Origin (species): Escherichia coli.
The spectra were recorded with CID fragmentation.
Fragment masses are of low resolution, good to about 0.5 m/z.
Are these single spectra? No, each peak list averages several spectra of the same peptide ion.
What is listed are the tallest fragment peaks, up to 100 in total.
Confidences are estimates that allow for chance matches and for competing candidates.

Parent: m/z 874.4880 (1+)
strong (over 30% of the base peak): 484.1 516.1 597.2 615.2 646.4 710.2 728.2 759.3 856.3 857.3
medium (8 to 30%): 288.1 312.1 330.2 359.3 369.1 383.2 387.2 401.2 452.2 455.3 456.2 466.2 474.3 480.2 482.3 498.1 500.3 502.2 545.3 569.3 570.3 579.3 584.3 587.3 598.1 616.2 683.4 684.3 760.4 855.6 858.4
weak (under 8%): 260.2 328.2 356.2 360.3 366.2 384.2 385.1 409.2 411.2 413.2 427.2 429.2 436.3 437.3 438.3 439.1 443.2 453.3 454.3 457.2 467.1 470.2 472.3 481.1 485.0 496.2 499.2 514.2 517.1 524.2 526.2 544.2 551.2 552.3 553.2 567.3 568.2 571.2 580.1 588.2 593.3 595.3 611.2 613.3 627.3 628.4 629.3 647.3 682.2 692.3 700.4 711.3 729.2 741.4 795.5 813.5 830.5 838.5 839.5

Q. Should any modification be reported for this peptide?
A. No, none.

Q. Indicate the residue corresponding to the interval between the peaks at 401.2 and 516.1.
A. Here the gap is 114.9, a match for aspartate (D) with its residue mass of 115.0.

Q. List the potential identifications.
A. DITADVLK (near certain, 99%)

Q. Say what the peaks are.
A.
330.2 → b3
359.3 → y3
360.3 → y3 isotope
383.2 → b4-H2O
384.2 → b4-H2O isotope
401.2 → b4
474.3 → y4
498.1 → b5-H2O
499.2 → b5-H2O isotope
516.1 → b5
517.1 → b5 isotope
545.3 → y5
587.3 → a6
597.2 → b6-H2O
598.1 → b6-H2O isotope
615.2 → b6
616.2 → b6 isotope
646.4 → y6
647.3 → y6 isotope
710.2 → b7-H2O
711.3 → b7-H2O isotope
728.2 → b7
729.2 → b7 isotope
759.3 → y7
760.4 → y7 isotope
856.3 → prec-H2O